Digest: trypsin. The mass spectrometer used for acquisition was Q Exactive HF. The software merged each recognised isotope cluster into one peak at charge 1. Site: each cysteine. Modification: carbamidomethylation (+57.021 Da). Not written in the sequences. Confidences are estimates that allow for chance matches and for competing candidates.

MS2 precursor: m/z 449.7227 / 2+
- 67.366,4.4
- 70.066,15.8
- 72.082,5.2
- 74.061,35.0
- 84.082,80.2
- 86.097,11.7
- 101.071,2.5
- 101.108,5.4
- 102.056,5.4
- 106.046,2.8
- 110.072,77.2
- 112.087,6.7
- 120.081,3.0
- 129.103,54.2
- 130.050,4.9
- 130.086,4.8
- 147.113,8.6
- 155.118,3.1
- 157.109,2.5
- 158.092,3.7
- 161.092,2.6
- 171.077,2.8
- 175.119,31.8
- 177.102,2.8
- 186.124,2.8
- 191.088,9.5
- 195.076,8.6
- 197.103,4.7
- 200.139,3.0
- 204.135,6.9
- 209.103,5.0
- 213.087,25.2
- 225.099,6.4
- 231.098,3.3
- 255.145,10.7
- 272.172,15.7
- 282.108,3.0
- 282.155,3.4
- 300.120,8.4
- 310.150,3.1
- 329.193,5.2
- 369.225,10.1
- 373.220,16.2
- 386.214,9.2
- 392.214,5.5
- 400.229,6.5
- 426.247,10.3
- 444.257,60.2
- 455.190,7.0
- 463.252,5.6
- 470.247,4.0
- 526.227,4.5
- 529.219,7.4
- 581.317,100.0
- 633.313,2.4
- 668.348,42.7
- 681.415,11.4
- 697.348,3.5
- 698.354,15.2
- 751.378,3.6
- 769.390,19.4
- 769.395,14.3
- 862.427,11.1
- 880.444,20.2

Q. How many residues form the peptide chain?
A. Peptide length = 8 residues.

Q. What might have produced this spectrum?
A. [+42.0106]-STSHATPR (prob. 0.99)

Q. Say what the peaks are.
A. y5 = 581.317, imm(H) = 110.072, y4 = 444.257, y6 = 668.348, imm(T) = 74.061, y1 = 175.119, b2-18 = 213.087, y3 = 373.220, imm(P) = 70.066, y2 = 272.172, y7 = 769.395, y2-17 = 255.145, y4-18 = 426.247, b3-18 = 300.120, b4 = 455.190, imm(R-17) = 112.087, int(SH) = 225.099, a1 = 102.056, int(HA) = 209.103, b1 = 130.050, int(SH-28) = 197.103, b5 = 526.227, y1-17 = 158.092, y5-18(2+) = 282.155, b2 = 231.098, int(HAT) = 310.150, y1-18 = 157.109

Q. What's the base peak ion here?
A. Assignment for m/z 581.317: y5, i.e. the last 5 residues (HATPR), charge 1+.

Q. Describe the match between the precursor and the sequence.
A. The deviation from the calculated m/z of 449.7225 is +0.4 ppm.

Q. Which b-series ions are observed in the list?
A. b1, b2, b4 and b5.

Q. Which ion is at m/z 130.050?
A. The signal at m/z 130.050 is annotated b1: the first residue (S), charge 1+.